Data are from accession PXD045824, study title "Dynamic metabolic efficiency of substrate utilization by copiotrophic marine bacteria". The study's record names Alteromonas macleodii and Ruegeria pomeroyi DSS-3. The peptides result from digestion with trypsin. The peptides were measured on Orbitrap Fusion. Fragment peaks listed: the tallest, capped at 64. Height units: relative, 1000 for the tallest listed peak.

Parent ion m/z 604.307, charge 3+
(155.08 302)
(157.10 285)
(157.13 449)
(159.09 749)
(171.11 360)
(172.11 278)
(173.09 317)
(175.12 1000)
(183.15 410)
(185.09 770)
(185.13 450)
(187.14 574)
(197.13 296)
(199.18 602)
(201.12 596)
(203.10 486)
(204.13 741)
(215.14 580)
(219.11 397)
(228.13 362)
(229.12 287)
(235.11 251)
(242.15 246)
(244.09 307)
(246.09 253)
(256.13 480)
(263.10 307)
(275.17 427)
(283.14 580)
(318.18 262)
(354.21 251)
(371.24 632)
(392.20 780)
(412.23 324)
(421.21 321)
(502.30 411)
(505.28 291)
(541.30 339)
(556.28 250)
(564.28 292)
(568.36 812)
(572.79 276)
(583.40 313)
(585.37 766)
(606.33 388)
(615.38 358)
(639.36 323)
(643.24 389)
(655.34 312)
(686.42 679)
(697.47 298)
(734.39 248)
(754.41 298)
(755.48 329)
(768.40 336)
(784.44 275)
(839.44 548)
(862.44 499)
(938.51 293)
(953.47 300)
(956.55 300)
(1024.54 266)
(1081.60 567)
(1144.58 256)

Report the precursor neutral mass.
1809.899 Da, found by subtracting 1.00728 from the m/z and multiplying the difference by 3.

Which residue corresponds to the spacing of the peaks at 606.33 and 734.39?
Taking the difference yields 128.06, in agreement with glutamine (Q), residue mass 128.06.

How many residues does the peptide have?
18 residues long.

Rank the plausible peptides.
TTAFVFPGQGAQTIGMGK, 99%

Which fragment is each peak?
392.20 y4; 185.09 b2-H2O; 204.13 y2; 283.14 int PGQ; 862.44 y9; 203.10 b2; 256.13 b3-H2O; 606.33 y6; 421.21 b4; 564.28 y12-NH3^2+; 505.28 y5; 572.79 y12^2+; 318.18 int AFV; 1144.58 y12; 246.09 int GMG; 734.39 y7
Probably co-isolated: AAVQEGVVVGGGVALVQAGK/3 at m/z 603.68, with 242.15 b3; 275.17 y3; 615.38 y6; 655.34 b7; 686.42 y7; 754.41 b8; 956.55 y11; 1024.54 b12